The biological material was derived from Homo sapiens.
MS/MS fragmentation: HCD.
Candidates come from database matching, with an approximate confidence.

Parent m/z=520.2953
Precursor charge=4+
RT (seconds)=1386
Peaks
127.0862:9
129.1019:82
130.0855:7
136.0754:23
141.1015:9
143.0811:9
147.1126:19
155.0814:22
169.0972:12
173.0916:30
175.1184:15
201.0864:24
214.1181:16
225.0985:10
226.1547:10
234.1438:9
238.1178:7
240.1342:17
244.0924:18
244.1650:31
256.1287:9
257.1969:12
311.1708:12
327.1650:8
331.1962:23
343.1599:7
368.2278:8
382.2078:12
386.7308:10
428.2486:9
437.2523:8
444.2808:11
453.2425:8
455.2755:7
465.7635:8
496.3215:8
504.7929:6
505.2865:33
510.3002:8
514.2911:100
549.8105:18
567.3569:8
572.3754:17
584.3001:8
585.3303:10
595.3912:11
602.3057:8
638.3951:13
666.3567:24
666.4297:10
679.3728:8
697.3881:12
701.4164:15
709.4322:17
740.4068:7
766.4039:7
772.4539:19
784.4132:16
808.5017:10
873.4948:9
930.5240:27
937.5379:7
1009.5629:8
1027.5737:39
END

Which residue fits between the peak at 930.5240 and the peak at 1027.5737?
Delta = 97.0497; match: proline (P) (residue mass 97.0528).

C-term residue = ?
K = lysine.

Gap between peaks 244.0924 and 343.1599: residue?
They sit 99.0675 apart, and that matches valine (V) (residue mass 99.0684).

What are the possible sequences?
[+43.0058]-AEVKKPAAAAAPGTAEKLSPK
Conf.: near certain
Could also be: none

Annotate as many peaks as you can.
127.0862 int(PG-CO), 129.1019 y1-H2O, 130.0855 y1-NH3, 141.1015 int(PA-CO), 143.0811 int(AA), 147.1126 y1, 155.0814 int(PG), 169.0972 int(PA), 173.0916 int(TA), 201.0864 int(AE), 214.1181 int(AAA), 226.1547 y2-H2O, 238.1178 int(PGT-H2O), 240.1342 int(PAA), 244.0924 b2, 244.1650 y2, 256.1287 int(PGT), 257.1969 int(KK), 311.1708 int(PAAA), 327.1650 int(APGT), 331.1962 y3, 343.1599 b3, 368.2278 int(KPAA), 382.2078 int(PAAAA), 386.7308 y7++, 428.2486 y8-H2O++, 437.2523 y8++, 444.2808 y4, 453.2425 b4-H2O, 465.7635 y9++, 505.2865 y10-H2O++, 514.2911 y10++, 549.8105 y11++, 572.3754 y5, 584.3001 int(PGTAEK), 585.3303 y12++, 679.3728 b6-NH3, 701.4164 y6, 740.4068 y16++, 772.4539 y7, 873.4948 y8, 930.5240 y9, 1009.5629 y10-H2O, 1027.5737 y10